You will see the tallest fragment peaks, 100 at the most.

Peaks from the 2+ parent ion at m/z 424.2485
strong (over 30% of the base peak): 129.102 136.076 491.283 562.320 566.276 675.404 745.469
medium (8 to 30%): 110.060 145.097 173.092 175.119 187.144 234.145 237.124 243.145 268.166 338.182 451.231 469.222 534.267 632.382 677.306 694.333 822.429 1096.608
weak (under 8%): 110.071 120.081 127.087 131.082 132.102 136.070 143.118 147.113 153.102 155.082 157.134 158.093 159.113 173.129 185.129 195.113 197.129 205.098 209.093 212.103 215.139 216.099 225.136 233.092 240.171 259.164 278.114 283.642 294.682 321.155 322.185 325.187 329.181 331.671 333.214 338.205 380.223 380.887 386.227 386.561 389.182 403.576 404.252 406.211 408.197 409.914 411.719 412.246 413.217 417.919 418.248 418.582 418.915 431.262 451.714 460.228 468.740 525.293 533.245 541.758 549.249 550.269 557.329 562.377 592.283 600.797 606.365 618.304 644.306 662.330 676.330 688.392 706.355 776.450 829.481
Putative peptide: ATIASAVSK
Estimated confidence: 99%
Calculated monoisotopic mass: 846.4811 Da
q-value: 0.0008
Source protein: Dynein axonemal heavy chain 1 (DNAH1, Q9P2D7)
Protein positions: 731-739
Species: Homo sapiens
Residues whose order the peaks leave open: none
Matched peaks: 129.102: y(1)-H2O+; 145.097: a(2)+; 147.113: y(1)+; 155.082: b(2)-H2O+; 173.092: b(2)+; 234.145: y(2)+; 268.166: b(3)-H2O+; 329.181: internal-ASAV; 333.214: y(3)+; 338.205: y(7)++; 404.252: y(4)+; 491.283: y(5)+; 562.320: y(6)+; 675.404: y(7)+; 776.450: y(8)+
Looks chimeric with: ATYNKQPMYR/3 at m/z 424.55, with 175.119: y(1)+; 338.182: y(2)+; 469.222: y(3)+; 566.276: y(4)+; 694.333: y(5)+; 706.355: b(6)+; 822.429: y(6)+

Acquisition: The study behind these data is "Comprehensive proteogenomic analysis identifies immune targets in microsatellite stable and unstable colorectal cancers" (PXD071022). Taxon: Homo sapiens. Conditions of this sample: material: primary tumor tissue (colon); clinical group: colorectal adenocarcinoma; extract: HLA class I peptides (W6/32 immunoprecipitation). Protease treatment was omitted before the peptides were measured. The measurements were made on Orbitrap Ascend.